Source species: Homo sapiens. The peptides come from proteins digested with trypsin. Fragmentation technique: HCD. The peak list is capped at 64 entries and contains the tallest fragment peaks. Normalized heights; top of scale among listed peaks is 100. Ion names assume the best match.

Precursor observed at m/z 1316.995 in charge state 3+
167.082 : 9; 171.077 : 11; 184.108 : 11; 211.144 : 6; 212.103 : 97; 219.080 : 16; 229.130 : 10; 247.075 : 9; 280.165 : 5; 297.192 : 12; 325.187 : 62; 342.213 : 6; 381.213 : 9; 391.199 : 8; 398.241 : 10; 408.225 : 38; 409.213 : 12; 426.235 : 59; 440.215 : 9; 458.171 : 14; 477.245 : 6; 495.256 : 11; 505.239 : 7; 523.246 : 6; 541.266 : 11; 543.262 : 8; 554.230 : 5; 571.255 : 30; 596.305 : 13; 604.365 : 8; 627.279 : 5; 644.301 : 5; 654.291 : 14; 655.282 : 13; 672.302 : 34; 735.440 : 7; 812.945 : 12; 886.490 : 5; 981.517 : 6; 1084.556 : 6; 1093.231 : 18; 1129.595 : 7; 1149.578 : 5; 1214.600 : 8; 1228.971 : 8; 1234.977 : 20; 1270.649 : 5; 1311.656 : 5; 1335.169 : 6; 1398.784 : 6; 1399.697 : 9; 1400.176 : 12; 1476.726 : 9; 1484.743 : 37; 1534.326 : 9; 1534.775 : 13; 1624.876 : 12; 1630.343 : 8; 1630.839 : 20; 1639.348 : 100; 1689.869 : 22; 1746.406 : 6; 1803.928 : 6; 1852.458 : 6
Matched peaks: [(184.108, "internal PN-CO"), (211.144, "internal PL"), (212.103, "internal PN"), (219.080, "a2"), (247.075, "b2"), (325.187, "internal PNL"), (426.235, "internal PNLT"), (458.171, "b4"), (543.262, "a5"), (554.230, "b5-NH3"), (571.255, "b5"), (604.365, "y6"), (654.291, "b6-H2O"), (655.282, "b6-NH3"), (672.302, "b6"), (812.945, "y15²⁺"), (886.490, "y16²⁺"), (981.517, "b9"), (1129.595, "y11"), (1149.578, "y21²⁺"), (1234.977, "y34³⁺"), (1270.649, "y23²⁺"), (1335.169, "y24²⁺"), (1398.784, "y13"), (1399.697, "y25²⁺"), (1484.743, "y27²⁺"), (1624.876, "y15"), (1630.343, "y30-H2O²⁺"), (1630.839, "y30-NH3²⁺"), (1639.348, "y30²⁺"), (1689.869, "y31²⁺"), (1746.406, "y32²⁺")]
Plausible peptides: {"DMPNLTPLVGLEELEMSGNHFPEIRPGSFHGLSSLK": 0.90}
PTMs: none
Elemental formula: C175H274N46O54S2
Theoretical neutral mass: 3947.9550 Da
Explained intensity: 68%
Bond coverage: 14 of 35
Protein: Leucine-rich repeat-containing protein 4 (LRRC4, Q9HBW1)
Location: 210-245
Species: Homo sapiens
Observed mass: 3947.963 Da
Order not shown by the fragments: D1-M2, P3-N4, P7-V9, G10-L11, L14-E15, M16-H20, P22-E23, I24-R25, P26-H30, G31-K36